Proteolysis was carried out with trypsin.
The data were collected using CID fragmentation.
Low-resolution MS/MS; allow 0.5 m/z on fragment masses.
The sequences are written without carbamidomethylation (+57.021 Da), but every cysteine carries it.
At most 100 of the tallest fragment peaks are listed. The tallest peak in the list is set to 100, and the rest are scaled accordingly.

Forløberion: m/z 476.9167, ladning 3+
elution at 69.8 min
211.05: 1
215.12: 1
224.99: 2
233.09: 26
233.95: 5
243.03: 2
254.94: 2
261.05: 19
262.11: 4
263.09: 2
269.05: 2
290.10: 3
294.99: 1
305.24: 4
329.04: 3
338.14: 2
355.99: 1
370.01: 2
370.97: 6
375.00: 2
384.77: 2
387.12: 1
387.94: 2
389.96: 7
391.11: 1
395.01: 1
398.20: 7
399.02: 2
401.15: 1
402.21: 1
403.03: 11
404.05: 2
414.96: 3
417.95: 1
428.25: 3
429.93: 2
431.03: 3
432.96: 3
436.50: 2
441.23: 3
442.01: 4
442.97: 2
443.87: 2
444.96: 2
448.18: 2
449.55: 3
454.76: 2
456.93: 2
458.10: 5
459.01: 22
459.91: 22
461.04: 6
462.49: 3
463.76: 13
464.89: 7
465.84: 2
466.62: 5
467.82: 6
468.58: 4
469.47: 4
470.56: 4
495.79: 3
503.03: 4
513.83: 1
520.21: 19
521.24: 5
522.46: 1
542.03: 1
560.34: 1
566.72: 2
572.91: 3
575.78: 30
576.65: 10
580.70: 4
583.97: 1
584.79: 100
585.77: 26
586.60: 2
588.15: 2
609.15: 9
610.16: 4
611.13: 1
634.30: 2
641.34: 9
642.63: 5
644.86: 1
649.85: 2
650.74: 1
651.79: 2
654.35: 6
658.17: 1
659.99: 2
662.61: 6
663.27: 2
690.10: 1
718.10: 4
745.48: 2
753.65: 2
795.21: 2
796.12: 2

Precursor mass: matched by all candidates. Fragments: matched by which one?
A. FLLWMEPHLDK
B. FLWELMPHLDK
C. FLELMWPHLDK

C. Counting the matched b and y ions gives 10 for A, 10 for B and 14 for C.

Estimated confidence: 99%
Annotation:
609.15	y5
795.21	y6
463.76	y7++
520.21	y8++
584.79	y9++
641.34	y10++
261.05	b2
634.30	b5
459.01	b7++
233.09	a2
610.16	y5 iso1